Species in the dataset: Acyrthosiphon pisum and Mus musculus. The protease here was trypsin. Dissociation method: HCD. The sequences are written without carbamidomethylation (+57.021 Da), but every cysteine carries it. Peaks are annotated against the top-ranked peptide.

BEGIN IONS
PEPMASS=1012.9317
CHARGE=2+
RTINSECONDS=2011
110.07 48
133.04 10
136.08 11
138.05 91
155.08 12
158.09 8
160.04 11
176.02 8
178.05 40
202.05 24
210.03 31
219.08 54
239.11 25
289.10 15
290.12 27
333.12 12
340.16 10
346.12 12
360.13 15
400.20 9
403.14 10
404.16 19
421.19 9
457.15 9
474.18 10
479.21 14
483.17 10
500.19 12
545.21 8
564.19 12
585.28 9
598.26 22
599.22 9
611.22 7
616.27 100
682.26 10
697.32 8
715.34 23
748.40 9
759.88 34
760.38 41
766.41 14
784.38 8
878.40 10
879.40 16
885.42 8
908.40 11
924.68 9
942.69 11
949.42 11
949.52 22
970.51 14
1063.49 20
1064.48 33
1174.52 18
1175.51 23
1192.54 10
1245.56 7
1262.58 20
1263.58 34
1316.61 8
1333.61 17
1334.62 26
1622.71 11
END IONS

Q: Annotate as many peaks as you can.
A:
479.21 → y6
616.27 → y7
715.34 → y8
878.40 → y9
1063.49 → y11
1262.58 → y13
1333.61 → y14
219.08 → b2
290.12 → b3
404.16 → b4
564.19 → b5
598.26 → y7-H2O
1174.52 → y12-NH3
1245.56 → y13-NH3
155.08 → b2-CH4SO
340.16 → b4-CH4SO
500.19 → b5-CH4SO
333.12 → int. M(ox)AN
346.12 → int. ANC
360.13 → int. CQA
400.20 → int. YVH
403.14 → int. NCQ
474.18 → int. ANCQ
110.07 → Imm-H
133.04 → Imm-C(cam)
136.08 → Imm-Y
1334.62 → y14 M+1

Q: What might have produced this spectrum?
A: AM(ox)ANCQAAQGQYVHTGSSGA (firm, 99%)